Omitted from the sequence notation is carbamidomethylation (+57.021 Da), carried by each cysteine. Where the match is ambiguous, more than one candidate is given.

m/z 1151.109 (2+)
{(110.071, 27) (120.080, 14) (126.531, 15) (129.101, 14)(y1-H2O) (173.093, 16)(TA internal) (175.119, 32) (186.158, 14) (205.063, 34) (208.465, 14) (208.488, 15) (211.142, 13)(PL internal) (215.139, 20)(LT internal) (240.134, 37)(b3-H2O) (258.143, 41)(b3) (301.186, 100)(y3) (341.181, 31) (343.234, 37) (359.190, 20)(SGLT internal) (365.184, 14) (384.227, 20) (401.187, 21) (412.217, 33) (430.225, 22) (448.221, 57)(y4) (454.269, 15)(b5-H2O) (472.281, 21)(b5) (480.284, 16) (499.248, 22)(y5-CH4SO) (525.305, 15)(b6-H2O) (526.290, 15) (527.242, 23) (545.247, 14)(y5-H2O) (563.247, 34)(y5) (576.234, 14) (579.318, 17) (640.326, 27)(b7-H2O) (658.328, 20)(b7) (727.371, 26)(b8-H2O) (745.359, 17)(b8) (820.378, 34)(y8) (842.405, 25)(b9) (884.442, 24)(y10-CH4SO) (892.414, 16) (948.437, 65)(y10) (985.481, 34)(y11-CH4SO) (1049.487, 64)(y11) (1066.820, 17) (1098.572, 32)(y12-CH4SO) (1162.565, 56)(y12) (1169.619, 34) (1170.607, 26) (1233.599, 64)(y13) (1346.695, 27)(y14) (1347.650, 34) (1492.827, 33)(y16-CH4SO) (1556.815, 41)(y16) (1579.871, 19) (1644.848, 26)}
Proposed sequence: LSGLTADSPLLALTGAGSIDM(+15.99)PGK [near certain, 99%]
Mods: oxidation on M21; Monoisotopic mass: 2300.1934 Da; Matched intensity: 63%; Backbone bonds with an ion: 14 of 23; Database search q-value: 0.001; Residues the ladder does not order: L1-G3, L4-T5, A6-D7, G15-A16, G17-I19, P22-K24

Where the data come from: Digestion enzyme: trypsin. Acquired on Q Exactive with HCD.